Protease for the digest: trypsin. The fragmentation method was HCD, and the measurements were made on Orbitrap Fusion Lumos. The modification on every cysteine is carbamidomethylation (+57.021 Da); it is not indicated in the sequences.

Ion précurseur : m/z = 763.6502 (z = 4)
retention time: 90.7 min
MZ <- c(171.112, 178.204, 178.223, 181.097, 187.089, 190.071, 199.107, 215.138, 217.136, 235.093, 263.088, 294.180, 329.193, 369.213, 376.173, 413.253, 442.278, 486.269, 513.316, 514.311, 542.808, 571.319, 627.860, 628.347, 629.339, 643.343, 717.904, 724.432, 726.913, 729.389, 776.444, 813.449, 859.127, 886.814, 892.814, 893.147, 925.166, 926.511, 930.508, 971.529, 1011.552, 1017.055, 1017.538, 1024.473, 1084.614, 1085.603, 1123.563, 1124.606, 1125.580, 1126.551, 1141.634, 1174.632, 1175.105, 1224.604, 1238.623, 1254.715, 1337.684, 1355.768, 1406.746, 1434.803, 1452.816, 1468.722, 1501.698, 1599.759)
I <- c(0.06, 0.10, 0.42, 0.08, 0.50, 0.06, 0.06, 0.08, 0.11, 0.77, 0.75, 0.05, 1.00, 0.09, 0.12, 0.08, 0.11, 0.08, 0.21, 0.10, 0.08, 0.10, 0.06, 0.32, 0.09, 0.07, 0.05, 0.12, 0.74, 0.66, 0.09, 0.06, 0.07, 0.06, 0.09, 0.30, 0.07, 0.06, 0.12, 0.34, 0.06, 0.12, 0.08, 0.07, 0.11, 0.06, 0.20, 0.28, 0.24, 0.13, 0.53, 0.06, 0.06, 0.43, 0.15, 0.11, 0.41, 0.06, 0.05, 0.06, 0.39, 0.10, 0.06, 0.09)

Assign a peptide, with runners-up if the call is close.
MMITSQDVLHSWAVPTLGLK(gg)TDAIPGR
How sure: 99%

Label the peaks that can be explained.
- internal AV, 171.112
- internal PT-18, 181.097
- internal PT, 199.107
- internal IT, 215.138
- a2, 235.093
- b2, 263.088
- y3, 329.193
- internal AVPT, 369.213
- b3, 376.173
- internal GLK(gg), 413.253
- y4, 442.278
- y8^2, 486.269
- y5, 513.316
- y9^2, 542.808
- y10^2, 571.319
- y11^2, 627.860
- y6, 628.347
- y13-18^2, 717.904
- internal PTLGLK(gg), 724.432
- y13^2, 726.913
- y7, 729.389
- y14^2, 776.444
- y23^3, 859.127
- y24^3, 892.814
- y25^3, 930.508
- y8, 971.529
- y18^2, 1017.055
- y9, 1084.614
- y10-17, 1124.606
- y10, 1141.634
- y11, 1254.715
- y12, 1355.768
- y13-18, 1434.803
- y13, 1452.816
- b14, 1599.759

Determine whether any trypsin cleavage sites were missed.
No missed sites.